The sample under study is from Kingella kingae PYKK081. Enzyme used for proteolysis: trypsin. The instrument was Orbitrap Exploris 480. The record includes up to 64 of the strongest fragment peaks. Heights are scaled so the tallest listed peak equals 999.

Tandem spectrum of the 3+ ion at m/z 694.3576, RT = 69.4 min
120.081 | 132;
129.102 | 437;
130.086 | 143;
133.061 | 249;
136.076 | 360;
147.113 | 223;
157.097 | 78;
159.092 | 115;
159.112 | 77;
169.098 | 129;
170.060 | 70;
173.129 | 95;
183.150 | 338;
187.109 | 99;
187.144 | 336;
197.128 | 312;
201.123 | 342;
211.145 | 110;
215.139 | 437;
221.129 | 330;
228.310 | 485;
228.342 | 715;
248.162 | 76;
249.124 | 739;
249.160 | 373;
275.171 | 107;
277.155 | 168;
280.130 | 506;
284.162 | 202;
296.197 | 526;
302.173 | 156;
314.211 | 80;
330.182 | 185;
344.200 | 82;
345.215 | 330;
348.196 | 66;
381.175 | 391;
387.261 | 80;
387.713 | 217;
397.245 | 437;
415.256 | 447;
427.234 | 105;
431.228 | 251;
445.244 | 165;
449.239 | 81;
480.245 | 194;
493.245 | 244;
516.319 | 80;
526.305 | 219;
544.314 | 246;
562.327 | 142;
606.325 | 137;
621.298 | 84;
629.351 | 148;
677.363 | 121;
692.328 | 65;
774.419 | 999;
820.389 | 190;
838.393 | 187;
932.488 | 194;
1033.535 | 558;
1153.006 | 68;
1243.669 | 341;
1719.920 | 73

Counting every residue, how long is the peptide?
The peptide is 20 residues long.

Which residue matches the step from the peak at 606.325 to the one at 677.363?
The residue matching the gap of 71.038 is alanine (A), residue mass 71.037.

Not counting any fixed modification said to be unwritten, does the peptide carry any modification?
Nope.

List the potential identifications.
IYSGSTTQPITSAPAISMQK
Match probability: 99%

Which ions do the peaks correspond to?
m/z 147.11: y1
m/z 275.17: y2
m/z 493.25: y4
m/z 606.33: y5
m/z 677.36: y6
m/z 774.42: y7
m/z 387.71: y7(2+)
m/z 932.49: y9
m/z 1033.54: y10
m/z 1243.67: y12
m/z 277.16: b2
m/z 838.39: b8
m/z 129.10: y1-18
m/z 130.09: y1-17
m/z 330.18: y6-18(2+)
m/z 692.33: b7-18
m/z 820.39: b8-18
m/z 249.16: a2
m/z 284.16: int. ITS-18
m/z 302.17: int. ITS
m/z 136.08: Imm-Y

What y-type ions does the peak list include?
y1, y2, y4, y5, y6, y7, y9, y10 and y12.

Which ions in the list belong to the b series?
b2 and b8.

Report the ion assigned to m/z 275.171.
The peak at m/z 275.171 belongs to y2, i.e. the last 2 residues (QK), charge 1+.